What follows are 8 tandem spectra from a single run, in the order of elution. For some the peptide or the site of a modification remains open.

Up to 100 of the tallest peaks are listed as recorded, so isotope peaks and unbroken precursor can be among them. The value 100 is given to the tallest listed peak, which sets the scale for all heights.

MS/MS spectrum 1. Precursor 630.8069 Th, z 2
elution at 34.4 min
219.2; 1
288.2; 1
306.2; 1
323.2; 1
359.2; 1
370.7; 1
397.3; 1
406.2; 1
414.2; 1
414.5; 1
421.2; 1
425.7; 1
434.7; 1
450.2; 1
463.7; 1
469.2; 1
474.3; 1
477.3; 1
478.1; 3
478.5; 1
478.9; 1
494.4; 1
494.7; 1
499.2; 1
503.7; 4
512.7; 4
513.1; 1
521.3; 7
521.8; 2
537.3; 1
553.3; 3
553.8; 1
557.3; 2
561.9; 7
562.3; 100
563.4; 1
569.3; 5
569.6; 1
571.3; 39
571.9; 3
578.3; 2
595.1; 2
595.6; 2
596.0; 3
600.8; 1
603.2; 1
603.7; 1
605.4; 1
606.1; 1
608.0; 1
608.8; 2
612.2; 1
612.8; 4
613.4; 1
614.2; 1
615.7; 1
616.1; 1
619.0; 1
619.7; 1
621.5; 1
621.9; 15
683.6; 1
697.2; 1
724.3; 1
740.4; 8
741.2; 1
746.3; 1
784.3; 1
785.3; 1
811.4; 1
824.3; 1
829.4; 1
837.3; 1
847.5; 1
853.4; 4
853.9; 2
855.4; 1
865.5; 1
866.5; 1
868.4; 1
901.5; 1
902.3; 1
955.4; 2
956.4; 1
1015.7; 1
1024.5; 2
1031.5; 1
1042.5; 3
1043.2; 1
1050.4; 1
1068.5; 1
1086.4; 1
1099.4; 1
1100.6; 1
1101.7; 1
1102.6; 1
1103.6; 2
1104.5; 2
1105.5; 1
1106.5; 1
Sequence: (tmtpro)-TASC(cam)SGSSVT
Confidence: medium
Observed mass: 1259.599 Da
Fragment ions: 621.9 (parent-H2O^2+); 1042.5 (b8)

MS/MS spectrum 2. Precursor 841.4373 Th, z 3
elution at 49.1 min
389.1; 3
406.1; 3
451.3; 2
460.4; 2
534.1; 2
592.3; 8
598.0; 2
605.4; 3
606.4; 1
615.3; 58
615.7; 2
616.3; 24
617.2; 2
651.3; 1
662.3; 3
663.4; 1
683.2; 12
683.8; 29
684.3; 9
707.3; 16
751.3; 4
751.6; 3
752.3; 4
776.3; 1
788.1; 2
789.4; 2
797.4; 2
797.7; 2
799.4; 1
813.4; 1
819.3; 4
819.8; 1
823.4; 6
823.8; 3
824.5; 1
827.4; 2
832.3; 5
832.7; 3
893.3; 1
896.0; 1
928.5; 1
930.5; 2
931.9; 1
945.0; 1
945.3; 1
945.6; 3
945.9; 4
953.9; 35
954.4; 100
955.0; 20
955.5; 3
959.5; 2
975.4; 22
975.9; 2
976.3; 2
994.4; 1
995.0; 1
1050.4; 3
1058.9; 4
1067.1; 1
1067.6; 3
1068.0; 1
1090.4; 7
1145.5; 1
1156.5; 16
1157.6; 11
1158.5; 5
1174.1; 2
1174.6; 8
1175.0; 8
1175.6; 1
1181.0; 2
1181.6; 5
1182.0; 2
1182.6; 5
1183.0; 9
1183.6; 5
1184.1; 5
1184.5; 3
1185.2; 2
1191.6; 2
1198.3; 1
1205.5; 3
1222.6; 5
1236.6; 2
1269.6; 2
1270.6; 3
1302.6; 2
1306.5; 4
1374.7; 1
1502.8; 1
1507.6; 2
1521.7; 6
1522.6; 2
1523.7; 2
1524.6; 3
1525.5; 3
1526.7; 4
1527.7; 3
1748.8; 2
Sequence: (tmtpro)-TQAGPPQGDIPARPTDPEVDR via the M+1 peak
Confidence: high
Monoisotopic mass: 2520.2893 Da
Source protein: Dihydrofolate synthase/folylpolyglutamate synthase (KY5_2728c, A0A291Q898)
Protein positions: 59-79
Organism: Streptomyces formicae
Observed mass: 2521.290 Da (M+1 peak)
Fragment ions: 954.4 (b16^2+); 615.3 (y5); 1156.5 (b9); 683.2 (y12^2+); 1157.6 (b9 13C); 1174.6 (b20^2+); 605.4 (b3); 389.1 (y3); 662.3 (b4); 406.1 (b1); 797.7 (b13^2+); 663.4 (b4 13C); 606.4 (b3 13C)

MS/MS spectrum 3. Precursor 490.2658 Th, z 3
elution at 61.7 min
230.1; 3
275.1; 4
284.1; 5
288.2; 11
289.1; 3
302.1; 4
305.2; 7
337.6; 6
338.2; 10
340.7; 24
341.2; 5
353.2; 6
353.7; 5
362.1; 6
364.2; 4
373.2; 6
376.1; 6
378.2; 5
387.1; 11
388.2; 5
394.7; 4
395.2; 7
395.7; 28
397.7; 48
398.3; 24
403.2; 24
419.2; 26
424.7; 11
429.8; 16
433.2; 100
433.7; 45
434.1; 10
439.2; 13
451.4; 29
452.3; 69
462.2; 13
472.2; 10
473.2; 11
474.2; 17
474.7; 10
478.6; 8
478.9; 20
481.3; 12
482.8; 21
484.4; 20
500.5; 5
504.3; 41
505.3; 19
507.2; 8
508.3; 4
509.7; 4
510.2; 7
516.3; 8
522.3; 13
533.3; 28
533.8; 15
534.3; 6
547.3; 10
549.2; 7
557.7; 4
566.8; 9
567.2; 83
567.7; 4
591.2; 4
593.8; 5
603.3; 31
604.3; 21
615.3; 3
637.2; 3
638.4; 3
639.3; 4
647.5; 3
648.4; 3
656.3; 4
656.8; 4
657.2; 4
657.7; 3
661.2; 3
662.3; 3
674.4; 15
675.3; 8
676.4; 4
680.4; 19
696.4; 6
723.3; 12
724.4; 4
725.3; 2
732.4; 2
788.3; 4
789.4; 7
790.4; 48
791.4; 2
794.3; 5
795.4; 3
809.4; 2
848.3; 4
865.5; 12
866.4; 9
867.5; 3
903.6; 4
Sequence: (tmtpro)-AMSEAAVTDLR via the M+1 peak
Confidence: high
Monoisotopic mass: 1466.7724 Da
Source protein: Putative penicillin acylase (KY5_1558c, A0A291Q500)
Protein positions: 723-733
Organism: Streptomyces formicae
Observed mass: 1467.776 Da (M+1 peak)
Fragment ions: 433.2 (b6^2+); 397.7 (b5^2+); 504.3 (y4); 603.3 (y5); 533.3 (b8^2+); 403.2 (y3); 482.8 (b7^2+); 674.4 (y6); 865.5 (b6); 481.3 (y9^2+); 723.3 (b4); 288.2 (y2); 866.4 (b6 13C); 507.2 (b2); 675.3 (y6 13C); 376.1 (b1); 794.3 (b5); 508.3 (b2 13C); 724.4 (b4 13C); 795.4 (b5 13C)

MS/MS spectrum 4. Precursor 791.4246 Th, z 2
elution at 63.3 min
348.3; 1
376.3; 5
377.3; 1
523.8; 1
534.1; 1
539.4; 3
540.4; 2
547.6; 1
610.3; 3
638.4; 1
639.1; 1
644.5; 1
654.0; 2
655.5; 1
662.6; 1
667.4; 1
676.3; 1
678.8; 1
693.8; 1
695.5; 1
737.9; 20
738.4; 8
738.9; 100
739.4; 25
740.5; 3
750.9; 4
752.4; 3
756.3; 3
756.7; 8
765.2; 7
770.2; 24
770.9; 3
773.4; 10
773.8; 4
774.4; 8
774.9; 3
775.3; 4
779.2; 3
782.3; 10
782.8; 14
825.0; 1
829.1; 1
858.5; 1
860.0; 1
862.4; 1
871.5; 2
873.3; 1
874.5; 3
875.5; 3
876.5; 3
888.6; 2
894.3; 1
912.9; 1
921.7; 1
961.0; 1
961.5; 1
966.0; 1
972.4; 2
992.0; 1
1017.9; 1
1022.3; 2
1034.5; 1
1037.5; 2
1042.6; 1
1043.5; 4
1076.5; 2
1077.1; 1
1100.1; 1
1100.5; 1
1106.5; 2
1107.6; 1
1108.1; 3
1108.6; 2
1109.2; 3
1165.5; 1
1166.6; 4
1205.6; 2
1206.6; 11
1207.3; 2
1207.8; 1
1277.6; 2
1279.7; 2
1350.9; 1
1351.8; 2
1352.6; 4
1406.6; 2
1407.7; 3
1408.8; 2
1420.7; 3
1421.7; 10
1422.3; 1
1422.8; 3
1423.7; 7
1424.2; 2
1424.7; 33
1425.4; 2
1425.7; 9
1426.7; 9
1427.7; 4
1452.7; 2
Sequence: (tmtpro)-AYATYYQLQR via the M+1 peak
Confidence: low
Competing matches: (tmtpro)-AYATYYQ(deam)LQR - very low
Deamidation and a 13C precursor both add about 1 Da.
Observed mass: 1580.835 Da (M+1 peak)
Fragment ions (best match): 782.8 (parent-NH3^2+); 376.3 (b1); 610.3 (b3); 874.5 (b5); 539.4 (b2); 1205.6 (y9); 377.3 (b1 13C)

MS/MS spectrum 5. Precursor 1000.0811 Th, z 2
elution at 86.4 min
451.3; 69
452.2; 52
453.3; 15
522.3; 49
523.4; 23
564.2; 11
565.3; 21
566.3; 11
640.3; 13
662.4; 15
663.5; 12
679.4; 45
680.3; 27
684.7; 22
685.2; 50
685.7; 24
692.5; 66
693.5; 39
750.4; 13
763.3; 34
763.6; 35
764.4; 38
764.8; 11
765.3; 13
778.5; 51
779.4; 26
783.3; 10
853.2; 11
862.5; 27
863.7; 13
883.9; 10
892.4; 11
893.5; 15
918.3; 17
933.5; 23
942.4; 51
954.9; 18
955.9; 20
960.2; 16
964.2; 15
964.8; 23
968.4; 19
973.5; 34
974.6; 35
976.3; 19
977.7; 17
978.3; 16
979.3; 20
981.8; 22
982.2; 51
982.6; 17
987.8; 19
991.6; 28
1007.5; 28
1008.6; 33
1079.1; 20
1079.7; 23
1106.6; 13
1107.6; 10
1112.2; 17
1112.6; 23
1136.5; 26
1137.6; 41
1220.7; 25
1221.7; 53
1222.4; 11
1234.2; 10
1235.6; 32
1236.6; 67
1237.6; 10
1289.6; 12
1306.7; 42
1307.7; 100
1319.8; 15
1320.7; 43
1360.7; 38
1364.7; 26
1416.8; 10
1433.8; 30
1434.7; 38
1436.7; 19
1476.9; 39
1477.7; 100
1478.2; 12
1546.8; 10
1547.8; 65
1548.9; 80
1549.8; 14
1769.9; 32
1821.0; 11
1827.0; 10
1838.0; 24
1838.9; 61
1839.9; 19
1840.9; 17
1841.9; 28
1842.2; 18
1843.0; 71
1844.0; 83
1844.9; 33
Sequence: (tmtpro)-FLNVNDEVAGLAK(tmtpro) via the M+1 peak
Confidence: high
Monoisotopic mass: 1997.1443 Da
Observed mass: 1998.148 Da (M+1 peak)
Fragment ions: 451.3 (y1); 692.5 (y4); 1547.8 (b12); 778.5 (b4); 522.3 (y2); 679.4 (b3); 1306.7 (b9); 1476.9 (b11); 693.5 (y4 13C); 763.6 (y5); 1235.6 (b8); 1433.8 (y11); 1007.5 (b6); 991.6 (y7); 862.5 (y6); 779.4 (b4 13C); 1136.5 (b7); 1220.7 (y9); 523.4 (y2 13C); 565.3 (b2); 662.4 (b3-NH3); 1319.8 (y10); 1106.6 (y8); 892.4 (b5); 1107.6 (y8 13C); 1416.8 (y11-NH3); 1546.8 (y12)

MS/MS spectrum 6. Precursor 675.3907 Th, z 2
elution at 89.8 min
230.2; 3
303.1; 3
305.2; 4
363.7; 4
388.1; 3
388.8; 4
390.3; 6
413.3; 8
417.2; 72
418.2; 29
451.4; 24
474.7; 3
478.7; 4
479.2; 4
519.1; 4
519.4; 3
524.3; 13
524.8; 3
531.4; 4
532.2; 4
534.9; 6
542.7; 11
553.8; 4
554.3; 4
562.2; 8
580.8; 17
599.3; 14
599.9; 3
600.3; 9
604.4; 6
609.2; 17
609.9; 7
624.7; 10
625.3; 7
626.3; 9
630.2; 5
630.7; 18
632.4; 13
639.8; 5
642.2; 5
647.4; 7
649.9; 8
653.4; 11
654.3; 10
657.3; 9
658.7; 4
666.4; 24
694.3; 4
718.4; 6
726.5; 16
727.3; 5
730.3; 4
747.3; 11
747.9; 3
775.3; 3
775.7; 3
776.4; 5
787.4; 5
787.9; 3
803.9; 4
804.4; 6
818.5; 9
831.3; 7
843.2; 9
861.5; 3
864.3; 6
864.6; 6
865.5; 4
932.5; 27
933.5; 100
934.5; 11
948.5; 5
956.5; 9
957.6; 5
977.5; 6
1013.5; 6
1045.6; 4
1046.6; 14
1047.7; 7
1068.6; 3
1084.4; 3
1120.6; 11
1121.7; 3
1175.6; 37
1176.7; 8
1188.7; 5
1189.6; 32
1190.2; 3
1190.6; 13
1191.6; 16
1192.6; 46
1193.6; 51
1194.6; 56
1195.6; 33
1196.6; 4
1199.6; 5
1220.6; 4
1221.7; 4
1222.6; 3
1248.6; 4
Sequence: (tmtpro)-LTLWDLER
Confidence: high
Monoisotopic mass: 1348.7675 Da
Observed mass: 1348.767 Da
Fragment ions: 933.5 (b5); 417.2 (y3); 1175.6 (b7); 418.2 (b1); 932.5 (y7); 666.4 (parent-H2O^2+); 1046.6 (b6); 632.4 (b3); 934.5 (b5 13C); 818.5 (b4); 1176.7 (b7 13C); 1047.7 (b6 13C); 604.4 (a3); 390.3 (a1); 718.4 (y5); 532.2 (y4); 519.4 (b2)

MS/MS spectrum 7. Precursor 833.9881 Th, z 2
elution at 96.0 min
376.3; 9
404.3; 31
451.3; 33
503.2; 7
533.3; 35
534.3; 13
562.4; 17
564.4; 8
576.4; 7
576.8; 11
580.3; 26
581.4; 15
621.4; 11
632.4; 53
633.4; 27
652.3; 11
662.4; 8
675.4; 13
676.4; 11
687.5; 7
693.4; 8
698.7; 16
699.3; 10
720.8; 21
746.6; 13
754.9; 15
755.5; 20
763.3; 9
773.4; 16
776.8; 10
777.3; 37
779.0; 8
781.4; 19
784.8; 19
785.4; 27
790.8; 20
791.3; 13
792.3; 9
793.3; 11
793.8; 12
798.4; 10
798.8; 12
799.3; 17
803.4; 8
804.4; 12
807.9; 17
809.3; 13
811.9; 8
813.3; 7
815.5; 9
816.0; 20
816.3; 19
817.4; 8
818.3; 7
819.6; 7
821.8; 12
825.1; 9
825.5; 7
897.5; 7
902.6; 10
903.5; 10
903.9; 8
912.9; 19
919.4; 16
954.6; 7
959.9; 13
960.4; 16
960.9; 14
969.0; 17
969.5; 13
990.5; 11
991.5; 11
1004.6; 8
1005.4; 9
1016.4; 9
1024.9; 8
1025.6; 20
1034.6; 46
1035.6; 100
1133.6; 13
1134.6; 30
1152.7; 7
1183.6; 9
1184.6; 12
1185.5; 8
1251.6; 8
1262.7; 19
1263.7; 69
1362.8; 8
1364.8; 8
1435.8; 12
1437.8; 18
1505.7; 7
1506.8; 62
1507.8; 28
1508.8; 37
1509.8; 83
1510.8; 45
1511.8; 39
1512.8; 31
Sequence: (tmtpro)-VEVPFQFVIAGR via the M+1 peak
Confidence: low
Competing matches: (tmtpro)-VEVPFQ(deam)FVIAGR - very low
Deamidation and a 13C precursor both add about 1 Da.
Observed mass: 1665.962 Da (M+1 peak)
Fragment ions (best match): 632.4 (b3); 1034.6 (y9); 533.3 (b2); 404.3 (b1); 1134.6 (b7-NH3); 633.4 (b3 13C); 1262.7 (y11); 773.4 (y7-NH3); 534.3 (b2 13C); 1133.6 (y10 or b7-H2O); 376.3 (a1); 1004.6 (b6); 662.4 (y6)

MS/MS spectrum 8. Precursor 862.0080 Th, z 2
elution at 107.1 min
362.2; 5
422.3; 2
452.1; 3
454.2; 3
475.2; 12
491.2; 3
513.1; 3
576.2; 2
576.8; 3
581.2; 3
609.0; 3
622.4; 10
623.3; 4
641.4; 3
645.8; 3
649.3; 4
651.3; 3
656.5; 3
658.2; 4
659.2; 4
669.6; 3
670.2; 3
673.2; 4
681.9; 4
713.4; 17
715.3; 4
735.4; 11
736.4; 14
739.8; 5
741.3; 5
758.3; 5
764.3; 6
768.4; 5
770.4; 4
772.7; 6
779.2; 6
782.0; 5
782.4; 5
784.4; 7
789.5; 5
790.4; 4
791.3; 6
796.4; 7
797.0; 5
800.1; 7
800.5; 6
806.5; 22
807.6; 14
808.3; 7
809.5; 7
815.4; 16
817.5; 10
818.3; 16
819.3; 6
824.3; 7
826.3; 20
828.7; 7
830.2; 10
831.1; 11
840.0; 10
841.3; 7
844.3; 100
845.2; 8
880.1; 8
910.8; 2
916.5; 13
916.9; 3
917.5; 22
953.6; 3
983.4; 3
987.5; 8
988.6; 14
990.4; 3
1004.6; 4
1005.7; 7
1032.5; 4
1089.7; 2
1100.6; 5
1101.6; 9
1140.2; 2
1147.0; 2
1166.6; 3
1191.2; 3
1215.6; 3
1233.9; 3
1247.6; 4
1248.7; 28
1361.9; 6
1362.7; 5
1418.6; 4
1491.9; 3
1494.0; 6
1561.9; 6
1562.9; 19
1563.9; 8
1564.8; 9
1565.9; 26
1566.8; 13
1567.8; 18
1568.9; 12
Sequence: (tmtpro)-GIFLAPTPLFWR via the M+1 peak
Confidence: fairly high
Monoisotopic mass: 1720.9989 Da
Source protein: Nucleotidyltransferase (KY5_1664, A0A291Q512)
Protein positions: 35-46
Organism: Streptomyces formicae
Observed mass: 1722.001 Da (M+1 peak)
Fragment ions: 806.5 (b5); 807.6 (b5 13C); 916.5 (y7); 475.2 (b2); 735.4 (b4); 622.4 (b3); 1101.6 (b8); 987.5 (y8); 1361.9 (b10); 362.2 (b1); 1100.6 (y9); 1362.7 (b10 13C); 1247.6 (y10); 623.3 (b3 13C); 1004.6 (b7); 491.2 (y3-NH3)

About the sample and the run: Source species: Streptomyces formicae. The sample: material: whole-cell biomass; medium: SFM agar; time: 5 days growth. Protease used: trypsin. The instrument in this experiment was Orbitrap Eclipse; ions were fragmented by CID. Fragment masses are of low resolution, good to about 0.5 m/z.